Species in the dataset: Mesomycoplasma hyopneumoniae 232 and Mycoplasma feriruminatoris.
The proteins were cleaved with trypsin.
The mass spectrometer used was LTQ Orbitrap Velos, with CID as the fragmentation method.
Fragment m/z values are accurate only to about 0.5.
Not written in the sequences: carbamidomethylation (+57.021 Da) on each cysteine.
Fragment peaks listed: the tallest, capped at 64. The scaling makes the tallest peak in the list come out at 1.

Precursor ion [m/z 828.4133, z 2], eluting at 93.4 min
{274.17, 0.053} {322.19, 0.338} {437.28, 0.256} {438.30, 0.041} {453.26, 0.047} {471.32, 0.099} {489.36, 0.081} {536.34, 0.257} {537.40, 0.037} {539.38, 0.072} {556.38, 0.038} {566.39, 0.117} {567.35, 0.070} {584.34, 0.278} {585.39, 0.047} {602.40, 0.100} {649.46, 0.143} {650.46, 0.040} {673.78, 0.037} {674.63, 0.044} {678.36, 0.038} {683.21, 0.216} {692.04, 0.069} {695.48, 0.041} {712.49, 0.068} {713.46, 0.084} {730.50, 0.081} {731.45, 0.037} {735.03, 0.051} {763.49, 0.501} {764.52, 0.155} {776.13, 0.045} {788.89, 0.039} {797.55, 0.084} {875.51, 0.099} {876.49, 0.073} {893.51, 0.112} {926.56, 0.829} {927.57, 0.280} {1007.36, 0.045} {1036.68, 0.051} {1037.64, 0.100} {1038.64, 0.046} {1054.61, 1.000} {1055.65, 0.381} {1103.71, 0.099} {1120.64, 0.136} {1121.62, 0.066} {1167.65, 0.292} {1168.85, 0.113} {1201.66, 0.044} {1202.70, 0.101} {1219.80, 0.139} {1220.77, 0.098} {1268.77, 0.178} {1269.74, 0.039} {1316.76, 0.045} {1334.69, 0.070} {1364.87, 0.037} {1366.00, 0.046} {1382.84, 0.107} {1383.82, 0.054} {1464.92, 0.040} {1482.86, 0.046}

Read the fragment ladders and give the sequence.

The precursor ion (m/z 828.4133, charge 2+) has a neutral mass of 1654.812 Da.

y ladder, read from the C-terminal end, beginning with water plus a proton (19.018):
y2 322.19: +303.17 = a mass that would fit F + R, or M(+15.99) + R
y3 437.28: +115.09 = D
y4 536.34: +99.06 = V
y5 649.46: +113.12 = L/I
y6 763.49: +114.03 = N
y7 926.56: +163.07 = Y
y8 1054.61: +128.05 = K/Q
y9 1167.65: +113.04 = L/I
y10 1268.77: +101.12 = T
y11 1382.84: +114.07 = N
The whole peptide (MH+) lies 272.98 above the last y ion, matching a mass that would fit C(+57.02) + L/I, or S + W

b ladder as read from the N-terminus, with a proton (1.007) as the base:
b2 274.17: +273.16 = a mass that would fit C(+57.02) + L/I, or S + W
b4 489.36: +215.19 = a mass that would fit K/Q + S, or N + T
b5 602.40: +113.04 = L/I
b6 730.50: +128.10 = K/Q
b7 893.51: +163.01 = Y
b9 1120.64: +227.13 = a mass that would fit A + R, or K/Q + V, or L/I + N
b10 1219.80: +99.16 = V
b11 1334.69: +114.89 = D
Spacing between the final b ion and MH+ minus water: 303.12 = a mass that would fit F + R, or M(+15.99) + R

Result: <gap 273.16>NTL(K/Q)YNLVD<gap 303.17>, incomplete where a mass is shown. L stands for leucine or isoleucine, which have the same mass.

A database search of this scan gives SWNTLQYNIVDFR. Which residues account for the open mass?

SW weighs 273.111, for the gap of 273.16.
FR weighs 303.170, for the gap of 303.17.
The whole peptide comes to 1654.810 Da, against 1654.812 measured.

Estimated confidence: almost certain, 99%
Fragment matches: 274.17 b2 | 322.19 y2 | 437.28 y3 | 438.30 y3 13C | 471.32 b4-H2O | 489.36 b4 | 536.34 y4 | 537.40 y4 13C | 584.34 b5-H2O | 602.40 b5 | 649.46 y5 | 650.46 y5 13C | 692.04 y11++ | 712.49 b6-H2O | 713.46 b6-NH3 | 730.50 b6 | 731.45 b6 13C | 763.49 y6 | 764.52 y6 13C | 875.51 b7-H2O | 893.51 b7 | 926.56 y7 | 927.57 y7 13C | 1036.68 y8-H2O | 1037.64 y8-NH3 | 1038.64 y8-NH3 13C | 1054.61 y8 | 1055.65 y8 13C | 1120.64 b9 | 1121.62 b9 13C | 1167.65 y9 | 1201.66 b10-H2O | 1202.70 b10-NH3 | 1219.80 b10 | 1220.77 b10 13C | 1268.77 y10 | 1269.74 y10 13C | 1316.76 b11-H2O | 1334.69 b11 | 1364.87 y11-H2O | 1382.84 y11 | 1383.82 y11 13C